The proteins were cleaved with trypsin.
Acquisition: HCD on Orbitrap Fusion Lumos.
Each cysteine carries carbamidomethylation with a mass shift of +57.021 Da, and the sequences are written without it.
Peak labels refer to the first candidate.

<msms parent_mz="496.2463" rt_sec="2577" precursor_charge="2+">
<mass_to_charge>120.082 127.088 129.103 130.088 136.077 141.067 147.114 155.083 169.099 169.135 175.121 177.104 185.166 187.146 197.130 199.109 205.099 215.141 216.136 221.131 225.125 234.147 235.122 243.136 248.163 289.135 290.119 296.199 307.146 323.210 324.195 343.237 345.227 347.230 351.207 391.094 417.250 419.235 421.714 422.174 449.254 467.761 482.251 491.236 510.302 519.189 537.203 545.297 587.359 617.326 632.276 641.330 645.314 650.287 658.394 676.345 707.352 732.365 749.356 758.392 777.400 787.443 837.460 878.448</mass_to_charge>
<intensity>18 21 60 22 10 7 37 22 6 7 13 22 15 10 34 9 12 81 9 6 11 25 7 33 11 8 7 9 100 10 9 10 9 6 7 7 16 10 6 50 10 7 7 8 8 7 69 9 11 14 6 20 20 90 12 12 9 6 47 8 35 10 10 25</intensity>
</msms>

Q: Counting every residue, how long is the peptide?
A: Residues: 8.

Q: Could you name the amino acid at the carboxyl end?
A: Lysine, written K.

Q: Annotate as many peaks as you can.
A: 129.103 [y1-H2O]; 130.088 [y1-NH3]; 147.114 [y1]; 215.141 [a2]; 225.125 [b2-H2O]; 243.136 [b2]; 289.135 [y2-H2O]; 290.119 [y2-NH3]; 307.146 [y2]; 324.195 [b3-H2O]; 391.094 [int(DN[Deamidated]C)]; 422.174 [y3]; 519.189 [y4-H2O]; 537.203 [y4]; 632.276 [y5-H2O]; 650.287 [y5]; 749.356 [y6]

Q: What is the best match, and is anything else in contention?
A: ELVLDN[Deamidated]CK
Assignment confidence: 99%